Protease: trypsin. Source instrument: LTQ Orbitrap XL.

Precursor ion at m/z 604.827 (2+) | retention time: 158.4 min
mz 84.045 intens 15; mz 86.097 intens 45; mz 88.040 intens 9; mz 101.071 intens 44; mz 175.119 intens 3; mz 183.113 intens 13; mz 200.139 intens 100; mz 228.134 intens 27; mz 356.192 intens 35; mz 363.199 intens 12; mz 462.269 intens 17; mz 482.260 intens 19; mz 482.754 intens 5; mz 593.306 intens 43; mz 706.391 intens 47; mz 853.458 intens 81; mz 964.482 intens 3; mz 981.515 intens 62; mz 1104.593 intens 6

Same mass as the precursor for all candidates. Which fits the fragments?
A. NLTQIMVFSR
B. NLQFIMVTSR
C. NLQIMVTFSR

Pick B, NLQFIMVTSR.

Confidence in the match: very high
Annotated peaks: 84.045 [immonium Q-NH3] | 86.097 [immonium L/I] | 101.071 [immonium Q] | 175.119 [y1] | 200.139 [a2] | 228.134 [b2] | 356.192 [b3] | 363.199 [y3] | 462.269 [y4] | 482.260 [y8-H2O++] | 593.306 [y5] | 706.391 [y6] | 853.458 [y7] | 964.482 [y8-NH3] | 981.515 [y8]